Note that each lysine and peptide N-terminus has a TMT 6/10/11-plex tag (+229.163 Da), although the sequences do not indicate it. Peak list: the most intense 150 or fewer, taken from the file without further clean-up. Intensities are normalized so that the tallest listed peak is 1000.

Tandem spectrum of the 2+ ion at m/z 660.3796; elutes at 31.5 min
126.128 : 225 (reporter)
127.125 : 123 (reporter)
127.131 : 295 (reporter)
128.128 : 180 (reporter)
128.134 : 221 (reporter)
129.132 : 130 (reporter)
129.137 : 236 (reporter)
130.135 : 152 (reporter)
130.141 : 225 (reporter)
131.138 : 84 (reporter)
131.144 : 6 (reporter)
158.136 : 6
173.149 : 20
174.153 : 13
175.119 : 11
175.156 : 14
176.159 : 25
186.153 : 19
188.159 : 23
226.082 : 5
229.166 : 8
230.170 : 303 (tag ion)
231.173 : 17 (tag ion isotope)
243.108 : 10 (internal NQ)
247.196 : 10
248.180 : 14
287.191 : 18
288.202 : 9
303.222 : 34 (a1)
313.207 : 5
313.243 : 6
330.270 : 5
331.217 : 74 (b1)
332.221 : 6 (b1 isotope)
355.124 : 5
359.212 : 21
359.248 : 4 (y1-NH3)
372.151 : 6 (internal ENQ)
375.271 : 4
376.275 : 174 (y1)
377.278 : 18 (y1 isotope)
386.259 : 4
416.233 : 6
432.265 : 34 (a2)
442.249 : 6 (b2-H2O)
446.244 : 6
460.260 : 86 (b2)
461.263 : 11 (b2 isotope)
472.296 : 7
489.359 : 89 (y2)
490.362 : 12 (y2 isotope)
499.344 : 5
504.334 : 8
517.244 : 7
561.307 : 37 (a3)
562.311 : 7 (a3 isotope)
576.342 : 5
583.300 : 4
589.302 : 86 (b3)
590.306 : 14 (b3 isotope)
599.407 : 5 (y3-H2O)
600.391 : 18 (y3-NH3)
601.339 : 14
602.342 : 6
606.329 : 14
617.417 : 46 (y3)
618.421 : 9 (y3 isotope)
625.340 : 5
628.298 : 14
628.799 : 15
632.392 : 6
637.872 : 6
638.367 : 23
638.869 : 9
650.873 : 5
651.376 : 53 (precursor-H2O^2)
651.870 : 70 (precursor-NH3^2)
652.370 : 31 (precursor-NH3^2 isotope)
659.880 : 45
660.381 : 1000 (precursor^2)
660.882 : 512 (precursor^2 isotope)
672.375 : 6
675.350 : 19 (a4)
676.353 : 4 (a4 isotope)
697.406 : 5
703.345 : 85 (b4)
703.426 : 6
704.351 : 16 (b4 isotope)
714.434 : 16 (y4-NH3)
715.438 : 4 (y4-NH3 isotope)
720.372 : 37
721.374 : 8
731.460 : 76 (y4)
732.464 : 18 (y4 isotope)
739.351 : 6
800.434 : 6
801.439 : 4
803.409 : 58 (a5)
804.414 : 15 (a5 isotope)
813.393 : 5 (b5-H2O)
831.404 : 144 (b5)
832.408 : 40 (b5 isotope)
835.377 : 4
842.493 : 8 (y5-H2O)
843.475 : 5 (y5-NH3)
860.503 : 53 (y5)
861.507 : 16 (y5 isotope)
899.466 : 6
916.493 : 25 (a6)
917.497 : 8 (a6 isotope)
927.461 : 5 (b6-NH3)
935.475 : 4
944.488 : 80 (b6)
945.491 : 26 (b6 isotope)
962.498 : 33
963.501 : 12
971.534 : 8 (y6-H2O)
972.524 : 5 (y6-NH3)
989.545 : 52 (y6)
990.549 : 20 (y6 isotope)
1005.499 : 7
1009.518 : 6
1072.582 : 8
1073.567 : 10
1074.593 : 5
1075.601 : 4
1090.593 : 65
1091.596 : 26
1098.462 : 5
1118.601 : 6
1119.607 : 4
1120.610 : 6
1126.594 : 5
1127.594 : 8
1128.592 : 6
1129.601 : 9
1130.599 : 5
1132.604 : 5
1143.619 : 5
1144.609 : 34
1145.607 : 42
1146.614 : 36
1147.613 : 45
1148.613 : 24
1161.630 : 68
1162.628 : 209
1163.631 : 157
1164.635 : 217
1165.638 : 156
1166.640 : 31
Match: TEENQLK (high)
PTMs: only the fixed ones | Chemical formula: C51[13C]8H100N12[15N]2O19 | Matched intensity: 75% | Backbone bonds with an ion: 6 of 6 | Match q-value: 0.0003 | Source protein: Apoptosis inhibitor 5 homolog (cass, Q9V431) | Position in protein: 409-415 | Organism: Drosophila melanogaster | Observed mass: 1318.745 Da

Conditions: The sample material stems from Drosophila melanogaster. The sample: run type: fraction series; strain: w1118; material: thorax (skeletal muscle), male; mixed conditions: age 1 week and 8 weeks; fraction: 4. Proteolytic enzyme: trypsin. MS/MS on Orbitrap Fusion, fragmentation by HCD.